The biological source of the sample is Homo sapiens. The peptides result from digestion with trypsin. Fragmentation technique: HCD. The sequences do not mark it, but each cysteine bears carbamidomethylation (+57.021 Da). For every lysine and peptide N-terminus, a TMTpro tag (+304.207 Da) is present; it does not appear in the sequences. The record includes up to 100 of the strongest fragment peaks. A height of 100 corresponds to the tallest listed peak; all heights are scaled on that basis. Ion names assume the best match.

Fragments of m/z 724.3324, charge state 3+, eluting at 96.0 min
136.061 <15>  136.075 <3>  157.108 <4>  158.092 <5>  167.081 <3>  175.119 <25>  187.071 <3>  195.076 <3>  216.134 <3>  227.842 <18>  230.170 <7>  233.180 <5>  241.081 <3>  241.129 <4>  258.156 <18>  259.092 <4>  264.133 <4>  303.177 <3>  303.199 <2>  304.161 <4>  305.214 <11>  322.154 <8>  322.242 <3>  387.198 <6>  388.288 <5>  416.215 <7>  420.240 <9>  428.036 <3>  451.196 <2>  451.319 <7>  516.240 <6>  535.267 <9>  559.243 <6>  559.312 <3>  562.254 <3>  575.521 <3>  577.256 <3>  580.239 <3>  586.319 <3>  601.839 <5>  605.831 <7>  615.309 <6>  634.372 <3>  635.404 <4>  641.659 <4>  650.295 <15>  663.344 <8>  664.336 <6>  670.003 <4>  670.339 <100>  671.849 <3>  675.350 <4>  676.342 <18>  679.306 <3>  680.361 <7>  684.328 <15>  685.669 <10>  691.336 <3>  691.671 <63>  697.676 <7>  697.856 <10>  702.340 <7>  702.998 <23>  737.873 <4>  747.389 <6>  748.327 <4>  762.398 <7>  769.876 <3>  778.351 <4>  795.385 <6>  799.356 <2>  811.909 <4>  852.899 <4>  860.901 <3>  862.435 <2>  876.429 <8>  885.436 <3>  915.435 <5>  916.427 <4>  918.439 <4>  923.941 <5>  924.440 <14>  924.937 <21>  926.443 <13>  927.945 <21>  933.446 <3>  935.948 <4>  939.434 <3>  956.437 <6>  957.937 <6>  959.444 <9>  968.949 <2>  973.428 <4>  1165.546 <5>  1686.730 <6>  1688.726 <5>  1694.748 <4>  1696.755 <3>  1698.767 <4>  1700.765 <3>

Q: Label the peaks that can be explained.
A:
ion	m/z
y1-18	157.108
y1-17	158.092
y1	175.119
y2-64	258.156
whole tag	305.214
y2	322.154
y3-64	387.198
b1	420.240
y3	451.196
y4-64	516.240
b2	535.267
y4	580.239
b5^2	605.831
y5-64	615.309
b3	650.295
b6^2	663.344
y5	679.306
p-98^3	691.671
b7-98^2	697.856
p-64^3	702.998
b8-98^2	747.389
y6-98	748.327
y10-98^2	769.876
b4	778.351
b9-98^2	811.909
b9^2	860.901
b10-98^2	876.429

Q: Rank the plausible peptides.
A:
#1 DDDQKDS(ph)VEEM(ox)R, probability 99%

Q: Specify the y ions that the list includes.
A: y1, y2, y3, y4 and y5.

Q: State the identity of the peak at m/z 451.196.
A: m/z 451.196 = y3; the last 3 residues (EMR), charge 1+.